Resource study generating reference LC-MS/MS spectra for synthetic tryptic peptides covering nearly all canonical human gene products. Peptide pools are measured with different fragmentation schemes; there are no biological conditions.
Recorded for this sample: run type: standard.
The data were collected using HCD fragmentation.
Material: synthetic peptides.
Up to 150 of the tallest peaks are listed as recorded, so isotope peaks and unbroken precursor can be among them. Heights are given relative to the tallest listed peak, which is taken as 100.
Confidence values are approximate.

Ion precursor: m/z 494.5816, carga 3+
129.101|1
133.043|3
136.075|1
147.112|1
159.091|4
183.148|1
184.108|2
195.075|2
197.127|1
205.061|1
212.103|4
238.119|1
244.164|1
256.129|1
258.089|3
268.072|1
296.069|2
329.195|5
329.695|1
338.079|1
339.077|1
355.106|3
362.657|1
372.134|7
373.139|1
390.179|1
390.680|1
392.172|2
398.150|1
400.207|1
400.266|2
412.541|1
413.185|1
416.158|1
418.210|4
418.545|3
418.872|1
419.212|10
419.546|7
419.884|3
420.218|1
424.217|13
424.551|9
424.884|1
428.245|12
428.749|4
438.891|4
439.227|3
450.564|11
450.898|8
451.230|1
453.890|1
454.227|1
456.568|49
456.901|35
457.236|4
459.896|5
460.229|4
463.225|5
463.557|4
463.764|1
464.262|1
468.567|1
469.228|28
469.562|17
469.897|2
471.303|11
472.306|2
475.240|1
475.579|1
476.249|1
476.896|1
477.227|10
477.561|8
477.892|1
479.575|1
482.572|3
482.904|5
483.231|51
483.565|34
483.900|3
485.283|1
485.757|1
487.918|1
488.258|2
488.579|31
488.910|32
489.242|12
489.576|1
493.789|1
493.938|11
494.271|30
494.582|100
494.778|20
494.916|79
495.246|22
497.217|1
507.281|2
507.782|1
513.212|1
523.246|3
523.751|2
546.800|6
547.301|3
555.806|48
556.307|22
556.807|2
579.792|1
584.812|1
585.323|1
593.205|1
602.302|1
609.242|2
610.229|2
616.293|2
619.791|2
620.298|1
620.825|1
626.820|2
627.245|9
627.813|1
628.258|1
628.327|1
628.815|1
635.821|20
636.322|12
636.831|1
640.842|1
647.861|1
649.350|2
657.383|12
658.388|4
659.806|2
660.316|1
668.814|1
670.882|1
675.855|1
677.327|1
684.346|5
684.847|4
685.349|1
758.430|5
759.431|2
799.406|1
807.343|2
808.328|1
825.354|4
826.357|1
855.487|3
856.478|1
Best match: NPC(cam)PSAPTWARPK, confident
Modified residues: carbamidomethylation on C3
Error: -1.0 ppm
Explained intensity: 64%
Bonds covered: 12 of 12
Fragment assignments: {"129.101": "y1-H2O", "133.043": "imm C(cam)", "147.112": "y1", "159.091": "imm W", "184.108": "a2", "195.075": "b2-NH3", "212.103": "b2", "238.119": "int PSA-H2O", "244.164": "y2", "256.129": "int PSA", "258.089": "int PC(cam)", "329.195": "y5(2+)", "329.695": "y5(2+) M+1", "355.106": "b3-NH3", "372.134": "b3", "373.139": "b3 M+1", "400.266": "y3", "416.158": "int C(cam)PSA", "424.217": "y11(3+)", "424.551": "y11(3+) M+1", "424.884": "y11(3+) M+2", "428.245": "y7(2+)", "428.749": "y7(2+) M+1", "454.227": "int PSAPT", "456.568": "y12(3+)", "456.901": "y12(3+) M+1", "457.236": "y12(3+) M+2", "463.764": "y8(2+)", "464.262": "y8(2+) M+1", "471.303": "y4", "472.306": "y4 M+1", "488.579": "prec-H2O(3+)", "488.910": "prec-NH3(3+)", "489.242": "prec-NH3(3+) M+1", "489.576": "prec-NH3(3+) M+2", "494.582": "prec(3+)", "494.916": "prec(3+) M+1", "495.246": "prec(3+) M+2", "507.281": "y9(2+)", "507.782": "y9(2+) M+1", "513.212": "int PC(cam)PSA", "546.800": "y10-H2O(2+)", "547.301": "y10-H2O(2+) M+1", "555.806": "y10(2+)", "556.307": "y10(2+) M+1", "556.807": "y10(2+) M+2", "609.242": "b6-H2O", "610.229": "b6-NH3", "619.791": "b11(2+)", "620.298": "b11(2+) M+1", "626.820": "y11-H2O(2+)", "635.821": "y11(2+)", "636.322": "y11(2+) M+1", "657.383": "y5", "658.388": "y5 M+1", "659.806": "b12-NH3(2+)", "684.346": "y12(2+)", "684.847": "y12(2+) M+1", "685.349": "y12(2+) M+2", "758.430": "y6", "759.431": "y6 M+1", "807.343": "b8-H2O", "808.328": "b8-NH3", "825.354": "b8", "826.357": "b8 M+1", "855.487": "y7"}